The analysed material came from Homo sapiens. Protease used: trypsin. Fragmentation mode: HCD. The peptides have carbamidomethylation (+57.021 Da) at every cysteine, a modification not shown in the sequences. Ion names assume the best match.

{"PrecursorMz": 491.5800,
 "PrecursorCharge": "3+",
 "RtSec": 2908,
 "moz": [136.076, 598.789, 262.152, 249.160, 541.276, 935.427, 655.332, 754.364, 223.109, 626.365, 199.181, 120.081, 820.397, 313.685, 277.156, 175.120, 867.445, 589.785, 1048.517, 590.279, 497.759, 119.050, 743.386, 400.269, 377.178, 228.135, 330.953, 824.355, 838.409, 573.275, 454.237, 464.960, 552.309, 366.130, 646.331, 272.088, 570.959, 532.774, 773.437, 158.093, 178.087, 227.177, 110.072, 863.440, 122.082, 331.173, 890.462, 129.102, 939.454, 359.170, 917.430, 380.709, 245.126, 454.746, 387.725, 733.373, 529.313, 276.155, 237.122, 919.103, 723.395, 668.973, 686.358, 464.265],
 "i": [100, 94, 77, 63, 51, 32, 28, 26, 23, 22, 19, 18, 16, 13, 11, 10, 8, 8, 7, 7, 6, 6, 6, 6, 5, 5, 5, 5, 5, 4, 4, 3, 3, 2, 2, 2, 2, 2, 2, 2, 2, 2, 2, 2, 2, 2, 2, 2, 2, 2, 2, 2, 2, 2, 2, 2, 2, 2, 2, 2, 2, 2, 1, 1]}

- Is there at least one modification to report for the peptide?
  Yes; deamidation on N11.

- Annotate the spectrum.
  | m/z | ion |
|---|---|
| 175.120 | y1 |
| 262.152 | y2 |
| 377.178 | y3 |
| 380.709 | y7²⁺ |
| 497.759 | y9²⁺ |
| 541.276 | y10²⁺ |
| 598.789 | y11²⁺ |
| 655.332 | y12²⁺ |
| 277.156 | b2 |
| 158.093 | y1-NH3 |
| 245.126 | y2-NH3 |
| 359.170 | y3-H2O |
| 573.275 | y5-NH3 |
| 686.358 | y6-NH3 |
| 743.386 | y7-NH3 |
| 589.785 | y11-H2O²⁺ |
| 590.279 | y11-NH3²⁺ |
| 646.331 | y12-H2O²⁺ |
| 249.160 | a2 |
| 228.135 | int. GLG |
| 120.081 | imm F |
| 136.076 | imm Y |

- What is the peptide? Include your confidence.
  1. YLDSSFGLGRN[Deamidated]SR (confidence 99%)